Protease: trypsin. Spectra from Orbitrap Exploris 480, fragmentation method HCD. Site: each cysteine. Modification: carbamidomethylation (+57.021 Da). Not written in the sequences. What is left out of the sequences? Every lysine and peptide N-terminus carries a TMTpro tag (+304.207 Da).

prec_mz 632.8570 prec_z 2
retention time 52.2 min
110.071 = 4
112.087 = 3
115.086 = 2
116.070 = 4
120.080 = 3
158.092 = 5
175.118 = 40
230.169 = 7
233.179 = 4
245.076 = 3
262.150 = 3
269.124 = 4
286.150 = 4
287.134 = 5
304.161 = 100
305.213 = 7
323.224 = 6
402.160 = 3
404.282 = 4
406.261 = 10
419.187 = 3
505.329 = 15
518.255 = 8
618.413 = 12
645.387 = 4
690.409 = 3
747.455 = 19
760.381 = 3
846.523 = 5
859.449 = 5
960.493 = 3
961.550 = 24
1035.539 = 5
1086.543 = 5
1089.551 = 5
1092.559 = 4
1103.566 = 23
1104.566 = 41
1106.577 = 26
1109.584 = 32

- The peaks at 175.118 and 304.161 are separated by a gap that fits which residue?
  Gap 129.043: glutamate (E), residue mass 129.043.

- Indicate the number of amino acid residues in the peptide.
  Residue count: 8.

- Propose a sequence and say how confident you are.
  TVIEVDER
How sure: 0.99
Also possible: none found

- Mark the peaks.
  * 175.12 = y1
* 304.16 = y2
* 419.19 = y3
* 518.26 = y4
* 760.38 = y6
* 859.45 = y7
* 406.26 = b1
* 505.33 = b2
* 618.41 = b3
* 747.46 = b4
* 846.52 = b5
* 961.55 = b6
* 158.09 = y1-NH3
* 286.15 = y2-H2O
* 287.13 = y2-NH3
* 402.16 = y3-NH3
* 245.08 = DE internal
* 112.09 = Imm-R-NH3
* 305.21 = tag ion

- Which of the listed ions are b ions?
  b1, b2, b3, b4, b5 and b6.

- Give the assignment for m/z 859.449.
  At m/z 859.449 the ion is y7, which denotes the last 7 residues (VIEVDER), charge 1+.